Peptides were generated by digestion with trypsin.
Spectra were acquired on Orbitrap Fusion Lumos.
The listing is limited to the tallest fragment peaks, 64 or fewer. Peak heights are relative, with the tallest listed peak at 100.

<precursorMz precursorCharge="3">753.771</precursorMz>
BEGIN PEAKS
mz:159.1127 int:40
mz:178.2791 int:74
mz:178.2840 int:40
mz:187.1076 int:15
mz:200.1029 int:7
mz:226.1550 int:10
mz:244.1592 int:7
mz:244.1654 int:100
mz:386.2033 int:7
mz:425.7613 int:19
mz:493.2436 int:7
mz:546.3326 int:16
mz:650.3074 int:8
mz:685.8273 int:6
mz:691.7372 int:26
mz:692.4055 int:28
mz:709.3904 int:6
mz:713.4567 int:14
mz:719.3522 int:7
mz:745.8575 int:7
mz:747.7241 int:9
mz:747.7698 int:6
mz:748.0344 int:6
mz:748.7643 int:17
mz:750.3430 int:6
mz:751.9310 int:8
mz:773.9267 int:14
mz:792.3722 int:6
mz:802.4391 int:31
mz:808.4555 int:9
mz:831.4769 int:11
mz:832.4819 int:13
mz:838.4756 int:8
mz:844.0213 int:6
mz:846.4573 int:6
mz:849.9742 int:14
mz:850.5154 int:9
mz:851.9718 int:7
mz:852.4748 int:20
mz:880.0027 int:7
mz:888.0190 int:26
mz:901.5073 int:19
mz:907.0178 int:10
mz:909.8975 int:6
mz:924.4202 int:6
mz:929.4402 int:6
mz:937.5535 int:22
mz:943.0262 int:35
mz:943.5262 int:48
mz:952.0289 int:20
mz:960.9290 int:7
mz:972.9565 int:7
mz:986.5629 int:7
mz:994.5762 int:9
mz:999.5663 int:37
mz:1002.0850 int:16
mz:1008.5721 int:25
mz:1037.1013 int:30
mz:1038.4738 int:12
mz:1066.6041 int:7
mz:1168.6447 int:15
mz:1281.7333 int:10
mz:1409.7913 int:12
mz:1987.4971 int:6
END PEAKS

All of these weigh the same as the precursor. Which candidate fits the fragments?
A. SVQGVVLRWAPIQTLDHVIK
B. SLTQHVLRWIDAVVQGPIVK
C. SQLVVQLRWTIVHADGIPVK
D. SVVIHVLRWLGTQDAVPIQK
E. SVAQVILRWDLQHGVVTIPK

(E)

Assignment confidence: near certain, 99%
What each peak is: 159.1127 is a2, 187.1076 is b2, 200.1029 is AQ internal, 226.1550 is y2-H2O, 244.1654 is y2, 386.2033 is b4, 425.7613 is y8 2+, 546.3326 is y10 2+, 691.7372 is y18 3+, 713.4567 is y7, 747.7698 is prec-H2O 3+, 773.9267 is b13 2+, 802.4391 is b14 2+, 831.4769 is y14 2+, 850.5154 is y8, 851.9718 is b15 2+, 888.0190 is y15 2+, 901.5073 is b16 2+, 937.5535 is y16 2+, 943.0262 is b17-H2O 2+, 943.5262 is b17-NH3 2+, 952.0289 is b17 2+, 999.5663 is b18-H2O 2+, 1008.5721 is b18 2+, 1037.1013 is y18 2+, 1168.6447 is b10, 1281.7333 is b11, 1409.7913 is b12